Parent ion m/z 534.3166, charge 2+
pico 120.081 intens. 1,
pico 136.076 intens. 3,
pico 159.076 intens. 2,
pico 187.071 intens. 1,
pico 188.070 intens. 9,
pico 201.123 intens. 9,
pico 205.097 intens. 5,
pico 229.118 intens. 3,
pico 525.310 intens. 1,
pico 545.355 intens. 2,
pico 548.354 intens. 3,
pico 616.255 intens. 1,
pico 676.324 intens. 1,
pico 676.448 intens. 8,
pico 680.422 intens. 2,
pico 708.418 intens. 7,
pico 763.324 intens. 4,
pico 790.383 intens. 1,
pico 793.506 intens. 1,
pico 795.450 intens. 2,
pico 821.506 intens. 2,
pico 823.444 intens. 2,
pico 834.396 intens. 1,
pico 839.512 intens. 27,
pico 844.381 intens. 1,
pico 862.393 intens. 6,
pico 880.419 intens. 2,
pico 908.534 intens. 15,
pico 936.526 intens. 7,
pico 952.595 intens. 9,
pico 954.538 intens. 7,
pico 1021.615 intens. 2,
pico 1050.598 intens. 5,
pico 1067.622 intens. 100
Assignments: imm F = 120.081 | imm Y = 136.076 | a_2 = 201.123 | b_2 = 229.118 | p-18^2+ = 525.310 | internal KRFI = 545.355 | y_4 = 548.354 | y_5 = 676.448 | a_6 = 795.450 | b_6 = 823.444 | y_6 = 839.512 | a_7 = 908.534 | b_7 = 936.526 | y_7 = 952.595 | p = 1067.622
Assignment: DLYKRFIL [99%]
Elemental formula: C52H82N12O12 | Explained intensity: 76% | Backbone bonds with an ion: 6 of 7 | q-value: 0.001 | Source protein: DNA repair protein XRCC4 (XRCC4, Q13426) | Precursor neutral mass: 1066.619 Da | Order not fixed by the main ion series: R5-F6
Apparently also in the isolation window: GEDDKAFVW, 2+, precursor 533.75. Ions: b_2 = 187.071 | y_1 = 205.097 | b_6 = 616.255 | b_7 = 763.324 | b_8 = 862.393 | y_7 = 880.419

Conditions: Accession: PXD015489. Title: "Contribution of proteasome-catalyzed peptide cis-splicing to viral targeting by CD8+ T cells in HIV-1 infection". This sample is of Homo sapiens origin. The sample: strain: C8166; material: T cell line cells; treatment: HIV-1 IIIB infection; extract: HLA class I-bound peptides (W6/32 immunoprecipitation). The analysis was done without digesting the sample with a protease. Analysis was carried out on Orbitrap Fusion Lumos.